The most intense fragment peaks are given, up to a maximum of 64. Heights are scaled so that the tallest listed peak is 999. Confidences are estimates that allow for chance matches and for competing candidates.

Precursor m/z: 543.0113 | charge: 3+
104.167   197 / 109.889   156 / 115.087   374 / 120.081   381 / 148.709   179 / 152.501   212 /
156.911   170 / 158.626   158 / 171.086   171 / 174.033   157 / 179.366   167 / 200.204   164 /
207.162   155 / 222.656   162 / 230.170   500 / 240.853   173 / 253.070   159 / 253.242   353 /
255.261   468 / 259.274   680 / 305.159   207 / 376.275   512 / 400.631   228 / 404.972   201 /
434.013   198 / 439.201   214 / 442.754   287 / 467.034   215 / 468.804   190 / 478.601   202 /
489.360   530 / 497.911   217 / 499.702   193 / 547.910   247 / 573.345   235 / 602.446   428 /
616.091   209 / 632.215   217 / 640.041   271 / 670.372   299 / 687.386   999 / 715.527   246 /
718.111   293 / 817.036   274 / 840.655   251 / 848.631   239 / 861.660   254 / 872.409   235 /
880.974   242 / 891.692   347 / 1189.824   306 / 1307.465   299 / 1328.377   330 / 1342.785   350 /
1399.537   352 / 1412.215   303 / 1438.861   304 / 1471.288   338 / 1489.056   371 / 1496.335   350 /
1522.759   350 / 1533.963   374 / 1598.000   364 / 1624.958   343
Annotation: y(1) +K(+229.16) (376.28), y(2) +I (489.36), y(3) +I (602.45), y(4) +L (715.53), b(3) +(+229.16)-LET (573.35), b(4) +N (687.39), whole tag (230.17)
Peptide: (+229.16)-LETNPQLIIK(+229.16) [0.99]
Chemical formula: C69[13C]8H133N15[15N]2O20
Mass error: -0.1 ppm
Intensity explained: 19%
Bond coverage: 6 of 9
Taxon: Mytilus galloprovincialis

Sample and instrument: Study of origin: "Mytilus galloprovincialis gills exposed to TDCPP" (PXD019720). Sample organism: Mytilus galloprovincialis. Sample conditions: run type: fraction series; material: gills; mixed conditions: control, solvent control (acetone) and TDCPP 10 µg/L at 7 and 28 days; extract: high pH reversed-phase peptide fraction; fraction: fraction 6. Enzyme: trypsin. Instrument: LTQ Orbitrap Elite.